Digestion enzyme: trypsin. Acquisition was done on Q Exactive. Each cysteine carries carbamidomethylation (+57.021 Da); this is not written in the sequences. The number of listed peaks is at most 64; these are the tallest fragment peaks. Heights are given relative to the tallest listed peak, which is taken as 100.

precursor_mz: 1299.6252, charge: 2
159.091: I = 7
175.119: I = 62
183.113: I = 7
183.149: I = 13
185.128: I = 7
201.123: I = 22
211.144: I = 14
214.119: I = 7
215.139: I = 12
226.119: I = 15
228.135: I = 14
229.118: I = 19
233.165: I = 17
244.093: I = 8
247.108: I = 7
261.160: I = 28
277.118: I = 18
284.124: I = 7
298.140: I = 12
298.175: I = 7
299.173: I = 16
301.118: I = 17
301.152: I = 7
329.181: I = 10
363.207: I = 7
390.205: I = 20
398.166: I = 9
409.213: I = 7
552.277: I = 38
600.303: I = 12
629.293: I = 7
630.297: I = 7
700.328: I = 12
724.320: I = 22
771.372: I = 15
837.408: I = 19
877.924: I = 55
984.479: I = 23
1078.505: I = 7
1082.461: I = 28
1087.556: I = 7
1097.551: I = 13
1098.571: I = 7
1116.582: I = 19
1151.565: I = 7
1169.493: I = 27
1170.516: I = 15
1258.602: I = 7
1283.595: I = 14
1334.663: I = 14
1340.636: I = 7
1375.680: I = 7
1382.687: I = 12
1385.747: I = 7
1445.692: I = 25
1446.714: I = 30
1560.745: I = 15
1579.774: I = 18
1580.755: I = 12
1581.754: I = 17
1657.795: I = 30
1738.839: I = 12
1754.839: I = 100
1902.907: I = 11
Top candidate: LFEYGGFPPESNYLFLGDYVDR
Estimated confidence: 70%
Other candidates: LFEYGGYPPEANYLFLGDYVDR [20%]
Matched peaks, assuming the first: 175.119 [y1+], 233.165 [a2+], 261.160 [b2+], 390.205 [b3+], 552.277 [y4+], 724.320 [y6+], 837.408 [y7+], 984.479 [y8+], 1097.551 [y9+]